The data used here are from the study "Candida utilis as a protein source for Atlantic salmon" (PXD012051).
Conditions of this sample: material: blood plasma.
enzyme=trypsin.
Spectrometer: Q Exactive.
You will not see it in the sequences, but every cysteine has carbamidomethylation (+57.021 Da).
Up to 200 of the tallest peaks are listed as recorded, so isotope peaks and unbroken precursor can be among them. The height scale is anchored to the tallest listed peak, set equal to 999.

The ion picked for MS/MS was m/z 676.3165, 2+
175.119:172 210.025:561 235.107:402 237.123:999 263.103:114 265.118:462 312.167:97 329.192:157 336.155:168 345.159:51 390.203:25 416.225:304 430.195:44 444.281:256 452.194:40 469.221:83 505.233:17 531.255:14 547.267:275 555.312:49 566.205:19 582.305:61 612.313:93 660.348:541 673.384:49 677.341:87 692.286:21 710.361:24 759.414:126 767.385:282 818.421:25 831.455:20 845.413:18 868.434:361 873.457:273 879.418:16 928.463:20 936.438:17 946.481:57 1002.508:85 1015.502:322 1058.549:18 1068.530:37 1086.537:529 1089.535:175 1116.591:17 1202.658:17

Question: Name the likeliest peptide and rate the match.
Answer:
#1 DFSENVLMSPGR | 99%

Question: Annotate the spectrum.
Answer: 175.12: y1, 235.11: a2, 263.10: b2, 312.17: y3-17, 329.19: y3, 416.23: y4, 430.20: int SENV, 547.27: y5, 660.35: y6, 692.29: b6, 759.41: y7, 873.46: y8, 1002.51: y9, 1089.54: y10

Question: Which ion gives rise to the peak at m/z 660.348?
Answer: m/z 660.348: y6, the last 6 residues (LMSPGR), charge 1+.